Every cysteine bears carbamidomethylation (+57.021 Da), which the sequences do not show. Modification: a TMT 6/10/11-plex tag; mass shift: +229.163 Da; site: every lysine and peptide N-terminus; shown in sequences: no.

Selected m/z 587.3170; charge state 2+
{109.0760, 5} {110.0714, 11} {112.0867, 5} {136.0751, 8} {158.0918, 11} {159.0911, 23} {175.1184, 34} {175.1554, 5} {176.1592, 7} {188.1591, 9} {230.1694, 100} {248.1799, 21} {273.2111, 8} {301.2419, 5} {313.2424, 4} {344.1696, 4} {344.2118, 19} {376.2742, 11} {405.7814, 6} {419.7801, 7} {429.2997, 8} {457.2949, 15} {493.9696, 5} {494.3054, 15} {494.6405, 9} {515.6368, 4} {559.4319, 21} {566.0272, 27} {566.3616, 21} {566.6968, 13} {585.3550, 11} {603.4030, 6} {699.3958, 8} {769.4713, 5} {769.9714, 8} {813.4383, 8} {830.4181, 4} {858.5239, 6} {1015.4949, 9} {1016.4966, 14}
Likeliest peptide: NIQNNWR
Confidence in the match: 0.99
Molecular formula: C48[13C]4H81N16[15N]O14
Precursor error: -5.0 ppm
Share of listed intensity explained: 48%
Bonds covered: 6 of 6
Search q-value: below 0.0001
Assignments:
175.1184	y1
830.4181	y6
344.2118	b1
457.2949	b2
585.3550	b3
699.3958	b4
813.4383	b5
158.0918	y1-NH3
344.1696	y2-NH3
429.2997	a2
112.0867	R-NH3 immonium
159.0911	W immonium
230.1694	tag ion

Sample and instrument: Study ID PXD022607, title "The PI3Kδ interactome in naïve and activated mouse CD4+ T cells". Source species: Mus musculus. Sample conditions: material: CD4+ T cell blasts; extract: streptavidin affinity purification; mixed: p110δ-AviTag vs control pull-down, unstimulated vs TCR-stimulated. Peptides were generated by digestion with trypsin. Fragment spectra were generated by HCD and measured on Q Exactive Plus.